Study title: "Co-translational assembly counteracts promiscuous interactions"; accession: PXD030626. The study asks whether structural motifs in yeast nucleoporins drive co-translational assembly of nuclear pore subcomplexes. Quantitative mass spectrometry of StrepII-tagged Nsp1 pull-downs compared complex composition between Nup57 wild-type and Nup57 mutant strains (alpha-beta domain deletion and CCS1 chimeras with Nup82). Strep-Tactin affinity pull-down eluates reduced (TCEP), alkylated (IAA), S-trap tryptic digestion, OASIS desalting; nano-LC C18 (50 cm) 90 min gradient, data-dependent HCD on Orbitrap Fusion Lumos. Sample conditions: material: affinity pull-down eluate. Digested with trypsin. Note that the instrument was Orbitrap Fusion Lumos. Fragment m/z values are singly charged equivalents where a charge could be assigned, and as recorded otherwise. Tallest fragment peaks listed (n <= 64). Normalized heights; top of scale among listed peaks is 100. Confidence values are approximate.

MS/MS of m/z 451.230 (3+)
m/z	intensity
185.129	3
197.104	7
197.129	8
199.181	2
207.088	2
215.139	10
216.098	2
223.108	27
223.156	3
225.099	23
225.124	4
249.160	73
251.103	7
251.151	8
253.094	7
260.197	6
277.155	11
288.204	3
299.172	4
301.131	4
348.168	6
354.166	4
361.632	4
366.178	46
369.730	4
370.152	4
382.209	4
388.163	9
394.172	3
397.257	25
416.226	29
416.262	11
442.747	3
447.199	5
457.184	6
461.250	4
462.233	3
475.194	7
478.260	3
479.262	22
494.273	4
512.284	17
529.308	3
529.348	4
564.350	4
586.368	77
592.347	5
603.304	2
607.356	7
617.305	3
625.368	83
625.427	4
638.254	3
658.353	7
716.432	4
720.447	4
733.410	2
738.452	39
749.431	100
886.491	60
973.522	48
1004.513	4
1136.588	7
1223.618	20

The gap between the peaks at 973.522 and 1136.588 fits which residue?
Observed difference: 163.066. Matching residue: tyrosine (Y). Residue mass: 163.063.

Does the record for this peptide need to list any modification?
None.

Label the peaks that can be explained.
749.43 -> y6, 586.37 -> y5, 886.49 -> y7, 973.52 -> y8, 1223.62 -> y10, 416.26 -> y3, 388.16 -> int. YSH, 1136.59 -> y9, 475.19 -> int. SYSH, 370.15 -> int. YSH-18, 299.17 -> int. GIQ, 529.35 -> y4, 462.23 -> int. YGIQ, 288.20 -> y2, 478.26 -> y8-18(2+), 603.30 -> y10-18(2+), 216.10 -> b3

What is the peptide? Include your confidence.
  GASYSHYGIQIR [99%]

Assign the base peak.
That peak, m/z 749.431, is y6: the last 6 residues (YGIQIR), charge 1+.

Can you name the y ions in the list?
y2, y3, y4, y5, y6, y7, y8, y9 and y10.

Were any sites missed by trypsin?
No missed cleavages.

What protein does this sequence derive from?
DNA-directed RNA polymerase I subunit RPA135 (RPA135, P22138), residues 226 to 237.